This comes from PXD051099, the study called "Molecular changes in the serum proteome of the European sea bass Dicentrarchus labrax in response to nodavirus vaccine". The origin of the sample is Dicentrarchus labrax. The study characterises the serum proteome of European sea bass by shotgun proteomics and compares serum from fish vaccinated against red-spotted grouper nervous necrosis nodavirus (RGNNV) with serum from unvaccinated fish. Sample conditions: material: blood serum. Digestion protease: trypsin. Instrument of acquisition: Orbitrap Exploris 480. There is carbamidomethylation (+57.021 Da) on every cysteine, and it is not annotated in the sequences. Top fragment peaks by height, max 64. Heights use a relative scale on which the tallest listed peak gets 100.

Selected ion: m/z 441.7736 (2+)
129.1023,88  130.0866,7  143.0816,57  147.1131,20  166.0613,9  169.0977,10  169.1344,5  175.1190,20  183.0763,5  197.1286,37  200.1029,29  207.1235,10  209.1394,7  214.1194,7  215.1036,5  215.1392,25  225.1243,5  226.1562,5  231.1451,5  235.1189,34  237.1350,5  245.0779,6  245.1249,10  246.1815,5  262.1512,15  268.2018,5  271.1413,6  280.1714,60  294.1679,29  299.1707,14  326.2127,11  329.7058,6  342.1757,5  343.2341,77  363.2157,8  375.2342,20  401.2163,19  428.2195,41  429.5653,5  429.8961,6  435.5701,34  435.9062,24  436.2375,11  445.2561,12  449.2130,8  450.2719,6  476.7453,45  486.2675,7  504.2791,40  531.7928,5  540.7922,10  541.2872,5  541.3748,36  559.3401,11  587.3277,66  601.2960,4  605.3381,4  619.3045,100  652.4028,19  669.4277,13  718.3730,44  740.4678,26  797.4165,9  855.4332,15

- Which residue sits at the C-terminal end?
  K, lysine.

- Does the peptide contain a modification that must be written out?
  No.

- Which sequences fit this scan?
  AAAQVVPVK (prob. 99%)

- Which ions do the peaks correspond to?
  [(147.1131, "y1"), (246.1815, "y2"), (343.2341, "y3"), (541.3748, "y5"), (669.4277, "y6"), (740.4678, "y7"), (143.0816, "b2"), (214.1194, "b3"), (342.1757, "b4"), (129.1023, "y1-H2O"), (130.0866, "y1-NH3"), (652.4028, "y6-NH3"), (271.1413, "internal-AAQ"), (299.1707, "internal-AQV")]
Probably mixed in: ELKPHVDELSR, charge 3, m/z 441.57; its peaks: y1 175.1190, y2 262.1512, y3 375.2342, y4 504.2791, b5 605.3381, y5 619.3045, y6 718.3730, y7 855.4332